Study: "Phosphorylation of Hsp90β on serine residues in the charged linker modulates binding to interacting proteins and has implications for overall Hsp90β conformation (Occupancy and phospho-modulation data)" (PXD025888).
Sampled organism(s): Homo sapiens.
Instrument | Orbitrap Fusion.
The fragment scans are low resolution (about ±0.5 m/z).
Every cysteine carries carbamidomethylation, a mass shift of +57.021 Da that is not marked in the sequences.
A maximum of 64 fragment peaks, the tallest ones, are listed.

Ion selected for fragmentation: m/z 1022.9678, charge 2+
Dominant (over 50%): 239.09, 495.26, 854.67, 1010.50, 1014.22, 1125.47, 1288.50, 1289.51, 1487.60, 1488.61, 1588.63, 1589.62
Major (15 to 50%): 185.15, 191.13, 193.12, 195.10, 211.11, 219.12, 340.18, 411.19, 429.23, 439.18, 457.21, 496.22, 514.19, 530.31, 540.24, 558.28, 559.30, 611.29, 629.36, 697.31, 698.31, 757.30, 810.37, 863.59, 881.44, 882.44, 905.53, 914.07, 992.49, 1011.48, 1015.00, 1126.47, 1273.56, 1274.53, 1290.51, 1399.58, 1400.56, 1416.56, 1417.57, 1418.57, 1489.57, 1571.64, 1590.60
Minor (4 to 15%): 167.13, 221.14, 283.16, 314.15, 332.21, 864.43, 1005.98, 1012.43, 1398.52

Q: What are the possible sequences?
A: AFTHTAQYDEAISDYFR(+10.01) - almost certain

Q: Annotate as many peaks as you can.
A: y(1)-H2O 167.13, y(1) 185.15, a(2) 191.13, b(2) 219.12, y(2)-H2O 314.15, y(2) 332.21, a(4) 429.23, b(4)-H2O 439.18, b(4) 457.21, y(3) 495.26, y(3) isotope 496.22, a(5) 530.31, b(5)-H2O 540.24, b(5) 558.28, b(5) isotope 559.30, b(6)-H2O 611.29, b(6) 629.36, y(5) 697.31, y(5) isotope 698.31, b(7) 757.30, y(6) 810.37, y(14) 2+ 863.59, y(7) 881.44, y(7) isotope 882.44, y(15) 2+ 914.07, y(8)-H2O 992.49, y(8) 1010.50, y(8) isotope 1011.48, parent-H2O 2+ 1014.22, y(9) 1125.47, y(9) isotope 1126.47, y(10) 1288.50, y(10) isotope 1289.51, y(11)-H2O 1398.52, y(11)-NH3 1399.58, y(11)-NH3 isotope 1400.56, y(11) 1416.56, y(12) 1487.60, y(12) isotope 1488.61, y(13)-NH3 1571.64, y(13) 1588.63

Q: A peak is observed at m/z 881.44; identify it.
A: The identity of the m/z 881.44 peak is y(7): the last 7 residues (AISDYFR), charge 1+.

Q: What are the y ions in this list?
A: y1, y2, y3, y5, y6, y7, y8, y9, y10, y11, y12, y13, y14 and y15.